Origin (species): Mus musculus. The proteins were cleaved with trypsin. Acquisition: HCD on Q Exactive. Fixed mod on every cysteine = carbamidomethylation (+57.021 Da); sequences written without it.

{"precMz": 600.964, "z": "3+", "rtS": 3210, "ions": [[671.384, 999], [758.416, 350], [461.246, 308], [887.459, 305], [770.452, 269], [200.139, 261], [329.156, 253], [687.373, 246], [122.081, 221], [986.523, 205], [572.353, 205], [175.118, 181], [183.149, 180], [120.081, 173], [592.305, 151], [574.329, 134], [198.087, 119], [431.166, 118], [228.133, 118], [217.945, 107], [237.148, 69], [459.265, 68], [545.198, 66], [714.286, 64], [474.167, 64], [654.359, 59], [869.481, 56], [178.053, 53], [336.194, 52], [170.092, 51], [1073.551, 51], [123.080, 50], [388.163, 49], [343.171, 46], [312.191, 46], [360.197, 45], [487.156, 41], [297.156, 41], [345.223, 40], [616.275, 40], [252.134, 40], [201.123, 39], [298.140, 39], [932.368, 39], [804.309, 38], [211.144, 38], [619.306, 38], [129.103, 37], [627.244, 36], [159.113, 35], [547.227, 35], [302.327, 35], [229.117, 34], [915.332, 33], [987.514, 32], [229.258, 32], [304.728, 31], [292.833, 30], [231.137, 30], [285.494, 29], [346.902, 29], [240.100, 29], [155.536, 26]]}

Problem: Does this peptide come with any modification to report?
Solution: Reportable modification: yes; oxidation on M7.

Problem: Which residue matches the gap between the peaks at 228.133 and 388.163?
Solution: They sit 160.030 apart, and that matches cysteine (C) with carbamidomethylation (residue mass 160.031).

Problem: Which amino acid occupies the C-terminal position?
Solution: It is arginine (R).

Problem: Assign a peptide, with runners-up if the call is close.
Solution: NICPNDM[+15.9949]AVVPITANR
Certainty: 0.99

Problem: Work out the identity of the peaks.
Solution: 175.118 is y1, 360.197 is y3, 461.246 is y4, 574.329 is y5, 671.384 is y6, 336.194 is y6²⁺, 770.452 is y7, 228.133 is b2, 388.163 is b3, 714.286 is b6, 343.171 is y3-NH3, 654.359 is y6-NH3, 915.332 is b8-NH3, 200.139 is a2, 312.191 is int(PIT), 474.167 is int(PNDM[+15.9949]), 487.156 is int(CPND), 545.198 is int(PNDM[+15.9949]A)